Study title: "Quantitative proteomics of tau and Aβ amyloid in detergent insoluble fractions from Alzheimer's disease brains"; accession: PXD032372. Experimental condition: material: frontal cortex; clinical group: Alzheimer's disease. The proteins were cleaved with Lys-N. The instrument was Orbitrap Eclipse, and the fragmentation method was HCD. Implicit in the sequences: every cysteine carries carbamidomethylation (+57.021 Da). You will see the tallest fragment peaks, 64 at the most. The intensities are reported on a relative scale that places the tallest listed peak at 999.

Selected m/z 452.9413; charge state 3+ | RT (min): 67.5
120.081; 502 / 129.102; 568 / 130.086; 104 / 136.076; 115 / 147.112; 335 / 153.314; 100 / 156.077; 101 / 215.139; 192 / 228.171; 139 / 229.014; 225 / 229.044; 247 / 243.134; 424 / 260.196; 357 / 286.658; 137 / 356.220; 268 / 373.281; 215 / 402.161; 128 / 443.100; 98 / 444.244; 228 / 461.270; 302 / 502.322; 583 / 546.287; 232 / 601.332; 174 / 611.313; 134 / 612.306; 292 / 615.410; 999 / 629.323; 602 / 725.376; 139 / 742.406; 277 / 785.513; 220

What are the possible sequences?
{"KVSEQGLIEILK": "confident"}

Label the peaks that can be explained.
129.10 = y1-H2O; 130.09 = y1-NH3; 147.11 = y1; 215.14 = IE-CO internal; 228.17 = b2; 243.13 = IE internal; 260.20 = y2; 286.66 = b5 2+; 356.22 = LIE internal; 373.28 = y3; 402.16 = SEQG internal; 444.24 = b4; 502.32 = y4; 601.33 = a6; 611.31 = b6-H2O; 615.41 = y5; 629.32 = b6; 725.38 = b7-NH3; 742.41 = b7; 785.51 = y7

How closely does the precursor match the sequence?
Theoretical m/z = 452.9414, thus error = -0.3 ppm.